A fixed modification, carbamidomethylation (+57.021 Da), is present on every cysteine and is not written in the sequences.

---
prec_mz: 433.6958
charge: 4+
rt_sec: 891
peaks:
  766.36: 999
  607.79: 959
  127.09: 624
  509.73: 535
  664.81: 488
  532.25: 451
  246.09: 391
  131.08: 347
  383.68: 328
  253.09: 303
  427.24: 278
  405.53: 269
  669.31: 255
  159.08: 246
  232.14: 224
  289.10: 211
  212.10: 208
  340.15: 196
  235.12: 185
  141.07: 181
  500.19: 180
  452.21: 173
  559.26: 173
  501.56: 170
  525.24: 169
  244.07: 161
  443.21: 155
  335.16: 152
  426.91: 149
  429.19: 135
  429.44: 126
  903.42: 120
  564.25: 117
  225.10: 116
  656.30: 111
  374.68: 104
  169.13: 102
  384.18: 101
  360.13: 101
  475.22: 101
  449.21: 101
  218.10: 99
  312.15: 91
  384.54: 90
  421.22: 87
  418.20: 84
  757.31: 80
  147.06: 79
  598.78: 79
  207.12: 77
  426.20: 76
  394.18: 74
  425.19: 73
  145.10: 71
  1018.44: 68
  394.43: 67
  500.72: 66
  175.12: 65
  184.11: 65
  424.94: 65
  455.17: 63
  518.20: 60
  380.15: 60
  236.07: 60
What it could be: no reliable match

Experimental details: Conditions of this sample: method: data-dependent acquisition. Enzyme used for proteolysis: trypsin. Tandem mass spectra were obtained by HCD.